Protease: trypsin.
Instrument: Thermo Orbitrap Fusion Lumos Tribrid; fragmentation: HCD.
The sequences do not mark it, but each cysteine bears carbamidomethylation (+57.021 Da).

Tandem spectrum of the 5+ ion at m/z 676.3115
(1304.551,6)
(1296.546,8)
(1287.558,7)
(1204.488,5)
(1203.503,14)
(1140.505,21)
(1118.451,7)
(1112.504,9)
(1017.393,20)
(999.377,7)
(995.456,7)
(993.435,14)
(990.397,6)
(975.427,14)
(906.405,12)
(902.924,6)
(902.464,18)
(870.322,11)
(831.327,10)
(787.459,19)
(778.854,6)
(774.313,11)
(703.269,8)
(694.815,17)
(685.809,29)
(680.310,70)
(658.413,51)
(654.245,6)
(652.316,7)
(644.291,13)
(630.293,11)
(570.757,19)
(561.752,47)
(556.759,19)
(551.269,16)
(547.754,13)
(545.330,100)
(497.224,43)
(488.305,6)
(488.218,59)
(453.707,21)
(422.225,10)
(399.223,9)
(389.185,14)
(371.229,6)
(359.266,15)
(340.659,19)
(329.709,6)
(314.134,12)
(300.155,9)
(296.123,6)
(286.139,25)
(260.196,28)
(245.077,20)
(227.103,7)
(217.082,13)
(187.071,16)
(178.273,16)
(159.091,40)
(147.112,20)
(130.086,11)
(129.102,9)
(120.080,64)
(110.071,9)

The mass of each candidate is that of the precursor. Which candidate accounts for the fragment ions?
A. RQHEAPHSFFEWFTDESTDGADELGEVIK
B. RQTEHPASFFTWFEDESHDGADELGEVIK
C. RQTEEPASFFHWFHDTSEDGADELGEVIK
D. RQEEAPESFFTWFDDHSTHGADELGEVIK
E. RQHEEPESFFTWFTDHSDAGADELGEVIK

Option E: RQHEEPESFFTWFTDHSDAGADELGEVIK.

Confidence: 99%
Fragment matches: 147.112 [y1 +K]; 260.196 [y2 +I]; 359.266 [y3 +V]; 488.305 [y4 +E]; 545.330 [y5 +G]; 658.413 [y6 +L]; 329.709 [y6(2+)]; 787.459 [y7 +E]; 652.316 [y13(2+)]; 995.456 [y18(2+)]; 422.225 [b3 +RQH]; 551.269 [b4 +E]; 680.310 [b5 +E]; 340.659 [b5(2+)]; 389.185 [b6(2+) +P]; 906.405 [b7 +E]; 453.707 [b7(2+)]; 993.435 [b8 +S]; 497.224 [b8(2+)]; 1140.505 [b9 +F]; 570.757 [b9(2+)]; 644.291 [b10(2+) +F]; 694.815 [b11(2+) +T]; 129.102 [y1-H2O]; 130.086 [y1-NH3]; 975.427 [b8-H2O]; 488.218 [b8-H2O(2+)]; 561.752 [b9-H2O(2+)]; 685.809 [b11-H2O(2+)]; 778.854 [b12-H2O(2+)]; 1112.504 [a9]; 187.071 [internal DA]; 217.082 [internal ES]; 227.103 [internal EP]; 245.077 [internal DE]; 286.139 [internal GEV]; 296.123 [internal PES-H2O]; 300.155 [internal ELG]; 314.134 [internal PES]; 399.223 [internal LGEV]; 110.071 [H immonium]; 120.080 [F immonium]; 159.091 [W immonium]